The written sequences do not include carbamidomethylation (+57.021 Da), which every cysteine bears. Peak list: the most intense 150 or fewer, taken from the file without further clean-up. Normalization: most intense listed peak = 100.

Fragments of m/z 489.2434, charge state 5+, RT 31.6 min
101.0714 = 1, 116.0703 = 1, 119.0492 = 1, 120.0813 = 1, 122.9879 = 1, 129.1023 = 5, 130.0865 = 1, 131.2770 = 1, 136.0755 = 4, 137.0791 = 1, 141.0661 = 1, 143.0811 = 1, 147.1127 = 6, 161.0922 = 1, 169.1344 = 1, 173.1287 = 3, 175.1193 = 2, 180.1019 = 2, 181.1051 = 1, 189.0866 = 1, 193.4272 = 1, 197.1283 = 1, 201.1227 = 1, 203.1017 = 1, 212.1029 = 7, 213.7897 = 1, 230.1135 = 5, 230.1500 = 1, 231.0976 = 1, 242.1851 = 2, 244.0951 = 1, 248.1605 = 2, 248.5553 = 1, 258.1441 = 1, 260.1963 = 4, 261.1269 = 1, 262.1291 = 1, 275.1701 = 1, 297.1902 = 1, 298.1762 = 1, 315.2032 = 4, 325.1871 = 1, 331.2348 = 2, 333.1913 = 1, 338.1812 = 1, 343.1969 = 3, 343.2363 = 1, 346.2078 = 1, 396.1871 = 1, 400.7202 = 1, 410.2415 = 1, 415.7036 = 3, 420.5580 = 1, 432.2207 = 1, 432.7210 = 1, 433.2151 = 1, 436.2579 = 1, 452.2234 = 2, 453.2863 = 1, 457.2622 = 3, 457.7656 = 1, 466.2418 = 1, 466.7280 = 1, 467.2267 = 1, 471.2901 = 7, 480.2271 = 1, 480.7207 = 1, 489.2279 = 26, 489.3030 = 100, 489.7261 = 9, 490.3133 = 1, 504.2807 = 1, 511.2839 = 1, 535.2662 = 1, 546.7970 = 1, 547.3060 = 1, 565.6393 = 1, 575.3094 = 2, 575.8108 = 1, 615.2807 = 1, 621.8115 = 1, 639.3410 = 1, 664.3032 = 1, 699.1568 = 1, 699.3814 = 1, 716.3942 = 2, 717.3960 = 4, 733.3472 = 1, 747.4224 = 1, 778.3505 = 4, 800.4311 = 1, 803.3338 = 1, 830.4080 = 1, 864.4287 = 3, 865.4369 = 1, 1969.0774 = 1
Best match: KTEEGTSKPLKHESTSSYNYR
Estimated confidence: 90%
Elemental formula: C104H164N30O38
Monoisotopic mass: 2441.1823 Da
Precursor error: -0.7 ppm
Organism: Mus musculus
Observed mass: 2441.181 Da
Identified fragments: imm(Y) (136.0755) | b3++ (180.1019) | y3+ (452.2234) | y1+ (175.1193) | y2+ (338.1812) | b7+ (733.3472) | b2+ (230.1500) | y4+ (615.2807) | imm(Y) iso1 (137.0791)

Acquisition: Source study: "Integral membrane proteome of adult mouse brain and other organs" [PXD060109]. Organism: Mus musculus. Conditions of this sample: genotype: wild type; material: kidney; extract: integral membrane fraction (carbonate-extracted); time: adult. Cleavage enzyme: trypsin.